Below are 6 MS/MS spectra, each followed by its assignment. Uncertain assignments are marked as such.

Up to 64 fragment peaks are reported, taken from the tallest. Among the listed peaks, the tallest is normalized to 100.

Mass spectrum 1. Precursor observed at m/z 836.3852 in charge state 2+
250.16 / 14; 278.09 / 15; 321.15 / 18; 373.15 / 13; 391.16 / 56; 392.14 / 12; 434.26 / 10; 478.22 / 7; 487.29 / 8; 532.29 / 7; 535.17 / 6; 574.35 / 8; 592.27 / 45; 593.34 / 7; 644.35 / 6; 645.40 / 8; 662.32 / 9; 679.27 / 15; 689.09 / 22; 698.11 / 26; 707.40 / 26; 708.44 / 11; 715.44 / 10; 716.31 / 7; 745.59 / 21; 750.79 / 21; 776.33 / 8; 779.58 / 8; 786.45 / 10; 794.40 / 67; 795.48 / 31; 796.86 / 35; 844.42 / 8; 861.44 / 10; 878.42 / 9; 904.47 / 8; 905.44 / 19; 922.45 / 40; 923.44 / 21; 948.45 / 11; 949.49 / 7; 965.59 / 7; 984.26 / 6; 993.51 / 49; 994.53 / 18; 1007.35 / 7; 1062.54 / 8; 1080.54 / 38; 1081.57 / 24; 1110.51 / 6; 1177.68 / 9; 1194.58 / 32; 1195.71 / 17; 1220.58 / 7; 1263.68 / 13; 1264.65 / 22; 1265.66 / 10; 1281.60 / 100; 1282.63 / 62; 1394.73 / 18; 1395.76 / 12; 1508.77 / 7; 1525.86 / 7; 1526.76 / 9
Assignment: NYISNSAQSNGT[+27.9949]LM[+15.9949]K (prob. 85%)
Molecular formula: C68H110N20O27S | Precursor error: -0.7 ppm | Stretches of unproven order: G11-M14
Explained peaks: 250.16 a2, 278.09 b2, 373.15 b3-H2O, 391.16 b3, 392.14 b3 iso1, 478.22 b4, 574.35 b5-H2O, 592.27 b5, 593.34 y5, 662.32 b6-NH3, 679.27 b6, 689.09 y13-H2O^2, 698.11 y13^2, 707.40 y6, 708.44 y6 iso1, 776.33 y7-H2O, 779.58 y14^2, 794.40 y7, 795.48 y7 iso1, 861.44 b8-NH3, 878.42 b8, 904.47 y8-H2O, 905.44 y8-NH3, 922.45 y8, 923.44 y8 iso1, 948.45 b9-NH3, 949.49 b9-NH3 iso1, 965.59 b9, 993.51 y9, 994.53 y9 iso1, 1080.54 y10, 1081.57 y10 iso1, 1194.58 y11, 1195.71 y11 iso1, 1263.68 y12-H2O, 1264.65 y12-NH3, 1281.60 y12, 1282.63 y12 iso1, 1394.73 y13, 1395.76 y13 iso1, 1508.77 b14-NH3, 1525.86 b14, 1526.76 b14 iso1

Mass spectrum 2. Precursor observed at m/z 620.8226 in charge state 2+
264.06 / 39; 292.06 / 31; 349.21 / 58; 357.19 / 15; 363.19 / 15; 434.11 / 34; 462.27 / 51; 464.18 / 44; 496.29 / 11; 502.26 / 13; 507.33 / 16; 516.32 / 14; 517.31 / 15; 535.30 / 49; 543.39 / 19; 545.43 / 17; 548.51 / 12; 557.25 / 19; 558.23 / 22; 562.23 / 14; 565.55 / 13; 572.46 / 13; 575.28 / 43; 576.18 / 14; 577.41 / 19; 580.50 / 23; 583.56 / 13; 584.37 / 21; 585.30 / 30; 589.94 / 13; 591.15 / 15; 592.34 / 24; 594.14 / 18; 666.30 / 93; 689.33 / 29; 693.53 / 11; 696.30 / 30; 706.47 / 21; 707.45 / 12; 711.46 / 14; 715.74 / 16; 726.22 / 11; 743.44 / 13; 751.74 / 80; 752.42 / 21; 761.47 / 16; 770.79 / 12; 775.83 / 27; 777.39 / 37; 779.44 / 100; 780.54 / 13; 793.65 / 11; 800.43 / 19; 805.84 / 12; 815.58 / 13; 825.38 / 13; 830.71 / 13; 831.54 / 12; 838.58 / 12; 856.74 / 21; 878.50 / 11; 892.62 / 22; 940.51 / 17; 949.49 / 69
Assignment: [+57.0215]-AYGILMATTSR (prob. 70%)
Explained peaks: 264.06 a2, 292.06 b2, 349.21 b3, 363.19 y3, 462.27 b4, 464.18 y4, 517.31 y5-H2O, 535.30 y5, 557.25 b5-H2O or y10^2, 575.28 b5, 576.18 b5 iso1, 666.30 y6, 777.39 b7, 779.44 y7, 780.54 y7 iso1, 878.50 b8, 892.62 y8, 949.49 y9

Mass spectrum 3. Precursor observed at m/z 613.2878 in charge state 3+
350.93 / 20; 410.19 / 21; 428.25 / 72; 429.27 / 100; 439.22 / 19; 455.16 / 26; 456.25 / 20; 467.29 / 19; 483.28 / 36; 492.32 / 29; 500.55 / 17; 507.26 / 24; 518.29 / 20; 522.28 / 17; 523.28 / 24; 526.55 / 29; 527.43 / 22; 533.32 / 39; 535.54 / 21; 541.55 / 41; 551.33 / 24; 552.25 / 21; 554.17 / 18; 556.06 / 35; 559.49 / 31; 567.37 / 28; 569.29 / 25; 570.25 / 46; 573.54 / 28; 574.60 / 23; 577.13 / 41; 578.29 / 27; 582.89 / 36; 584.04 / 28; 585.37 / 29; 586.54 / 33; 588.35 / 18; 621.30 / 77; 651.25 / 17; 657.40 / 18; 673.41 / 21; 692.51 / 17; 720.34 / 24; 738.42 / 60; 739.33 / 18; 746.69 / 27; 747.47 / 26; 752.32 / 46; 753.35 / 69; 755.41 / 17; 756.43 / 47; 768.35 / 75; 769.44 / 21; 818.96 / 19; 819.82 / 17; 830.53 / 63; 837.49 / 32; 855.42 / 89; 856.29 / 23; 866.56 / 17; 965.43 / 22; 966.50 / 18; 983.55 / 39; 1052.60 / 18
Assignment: VTQGTT[-18.0106]SVVQSFNRGDC[+57.0215] (prob. 30%); alternatively VTQGT[-18.0106]TSVVQSFNRGDC[+57.0215] (prob. 30%); alternatively VTQGTTS[-18.0106]VVQSFNRGDC[+57.0215] (prob. 20%); alternatively VT[-18.0106]QGTTSVVQSFNRGDC[+57.0215] (prob. 10%)
The fragments leave the site open.
Explained peaks for the leading candidate: 428.25 b9^2, 483.28 b10-H2O^2 or y8-H2O^2, 492.32 y8^2 or b10^2, 507.26 y4, 570.25 b6, 621.30 y5, 657.40 b7, 755.41 y14^2, 756.43 b8, 768.35 y6, 769.44 y6 iso1, 830.53 b16^2, 855.42 y7, 856.29 y7 iso1, 983.55 b10, 1052.60 b11-H2O

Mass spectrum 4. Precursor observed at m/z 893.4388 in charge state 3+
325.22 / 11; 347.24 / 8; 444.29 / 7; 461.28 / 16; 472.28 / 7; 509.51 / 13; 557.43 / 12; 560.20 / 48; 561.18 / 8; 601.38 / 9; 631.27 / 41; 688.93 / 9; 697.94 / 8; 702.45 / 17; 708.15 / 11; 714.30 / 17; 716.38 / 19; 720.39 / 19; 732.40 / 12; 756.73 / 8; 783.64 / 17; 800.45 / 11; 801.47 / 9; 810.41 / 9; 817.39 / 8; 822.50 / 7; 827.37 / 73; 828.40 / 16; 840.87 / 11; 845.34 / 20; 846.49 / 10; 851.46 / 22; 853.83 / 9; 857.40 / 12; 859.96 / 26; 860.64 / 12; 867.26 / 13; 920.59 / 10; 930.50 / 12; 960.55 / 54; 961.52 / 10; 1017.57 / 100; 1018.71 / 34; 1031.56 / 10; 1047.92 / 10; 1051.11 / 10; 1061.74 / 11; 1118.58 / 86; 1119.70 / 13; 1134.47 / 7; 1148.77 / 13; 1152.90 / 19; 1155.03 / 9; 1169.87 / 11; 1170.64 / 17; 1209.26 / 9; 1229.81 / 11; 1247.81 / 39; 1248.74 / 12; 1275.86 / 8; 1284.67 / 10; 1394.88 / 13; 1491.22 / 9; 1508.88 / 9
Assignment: [+57.0215]-C[+57.0215]ENVATLDPINFETPEAYISLPK (prob. 75%)
Explained peaks: 347.24 b2, 444.29 y4, 461.28 b3, 509.51 y9^2, 557.43 y5, 560.20 b4, 561.18 b4 iso1, 631.27 b5, 697.94 y12^2, 702.45 y6-H2O, 714.30 b6-H2O, 716.38 b12^2, 720.39 y6, 732.40 b6, 817.39 a7, 822.50 b14-H2O^2, 827.37 b7-H2O, 845.34 b7, 846.49 b7 iso1, 859.96 y15^2, 920.59 y8, 960.55 b8, 961.52 b8 iso1, 1017.57 y9, 1018.71 y9 iso1, 1061.74 b18^2, 1118.58 y10, 1119.70 y10 iso1, 1170.64 b10, 1209.26 b21-H2O^2, 1247.81 y11, 1248.74 y11 iso1, 1284.67 b11, 1394.88 y12, 1508.88 y13

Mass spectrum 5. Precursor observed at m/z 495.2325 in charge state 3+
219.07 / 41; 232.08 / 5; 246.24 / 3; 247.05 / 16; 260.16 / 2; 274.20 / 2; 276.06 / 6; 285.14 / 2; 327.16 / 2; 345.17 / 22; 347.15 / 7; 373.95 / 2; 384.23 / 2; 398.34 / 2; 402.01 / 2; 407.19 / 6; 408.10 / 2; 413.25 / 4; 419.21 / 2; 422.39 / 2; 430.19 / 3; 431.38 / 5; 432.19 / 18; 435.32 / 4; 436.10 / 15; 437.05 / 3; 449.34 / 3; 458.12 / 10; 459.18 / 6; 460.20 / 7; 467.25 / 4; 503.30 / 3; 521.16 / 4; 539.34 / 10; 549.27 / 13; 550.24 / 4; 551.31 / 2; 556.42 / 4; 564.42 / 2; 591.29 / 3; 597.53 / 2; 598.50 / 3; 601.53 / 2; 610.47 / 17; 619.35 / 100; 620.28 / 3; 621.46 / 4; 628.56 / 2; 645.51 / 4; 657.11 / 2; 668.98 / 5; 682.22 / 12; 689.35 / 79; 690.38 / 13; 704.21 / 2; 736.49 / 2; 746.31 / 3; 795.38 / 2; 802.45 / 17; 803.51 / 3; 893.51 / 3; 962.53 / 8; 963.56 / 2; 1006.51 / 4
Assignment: FVC[+57.0215]DC[+57.0215]IGT[-18.0106]GFLGR (prob. 85%)
Molecular formula: C65H98N18O18S2 | Precursor error: +0.6 ppm | Stretches of unproven order: G7-T8, G9-F10, G12-R13
Explained peaks: 219.07 a2, 232.08 y2, 247.05 b2, 345.17 y3, 398.34 b6^2, 407.19 b3, 408.10 b3 iso1, 539.34 y10^2, 549.27 y5, 550.24 y5 iso1, 610.47 y11-H2O^2, 619.35 y11^2, 668.98 y12^2, 682.22 b5, 689.35 y7, 690.38 y7 iso1, 795.38 b6, 802.45 y8, 803.51 y8 iso1, 962.53 y9, 963.56 y9 iso1

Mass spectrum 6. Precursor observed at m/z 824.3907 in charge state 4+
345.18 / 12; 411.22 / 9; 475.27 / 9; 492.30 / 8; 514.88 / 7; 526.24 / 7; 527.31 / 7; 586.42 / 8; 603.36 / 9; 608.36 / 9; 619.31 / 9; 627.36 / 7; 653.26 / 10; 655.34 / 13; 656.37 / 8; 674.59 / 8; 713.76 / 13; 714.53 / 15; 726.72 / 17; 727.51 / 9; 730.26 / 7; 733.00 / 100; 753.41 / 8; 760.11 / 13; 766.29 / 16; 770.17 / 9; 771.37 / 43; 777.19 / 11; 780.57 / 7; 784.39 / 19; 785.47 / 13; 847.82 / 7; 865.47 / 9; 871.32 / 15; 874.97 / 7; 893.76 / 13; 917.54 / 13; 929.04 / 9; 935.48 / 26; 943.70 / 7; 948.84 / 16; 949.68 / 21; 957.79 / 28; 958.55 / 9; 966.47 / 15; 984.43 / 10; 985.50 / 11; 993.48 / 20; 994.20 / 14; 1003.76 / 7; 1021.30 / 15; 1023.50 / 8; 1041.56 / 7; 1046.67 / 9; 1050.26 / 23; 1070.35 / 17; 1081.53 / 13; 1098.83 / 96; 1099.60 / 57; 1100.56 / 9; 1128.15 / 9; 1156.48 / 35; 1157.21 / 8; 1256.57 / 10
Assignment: FSQEYESIDPGQQFTWEH[+57.0215]SNLEVNKPK (prob. 10%); alternatively FSQEYESIDPGQQFTWEHSNLE[+57.0215]VNKPK (prob. 10%); alternatively FSQEYESIDPGQQFTWE[+57.0215]HSNLEVNKPK (prob. 10%)
The fragments leave the site open.
Explained peaks for the leading candidate: 345.18 b3-H2O, 475.27 b4-NH3, 492.30 b4, 514.88 y9^2, 655.34 b5, 714.53 y6, 733.00 y18^3, 766.29 b6-H2O, 771.37 y19^3, 784.39 b6, 871.32 b7, 893.76 y14^2, 935.48 y23^3, 957.79 y15^2, 966.47 b8-H2O, 984.43 b8, 1081.53 b9-H2O, 1098.83 y18^2, 1156.48 y19^2, 1256.57 y21^2

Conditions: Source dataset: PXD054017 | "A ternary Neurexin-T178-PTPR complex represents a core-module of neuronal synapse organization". Species listed for the study: Mus musculus and Rattus norvegicus. Conditions of this sample: material: brain membrane fraction; treatment: affinity purification with anti-NRX1-3; method: Orbitrap Elite, CID top10. Digestion enzyme: trypsin. Fragments were measured at unit resolution, so match them within 0.5 m/z.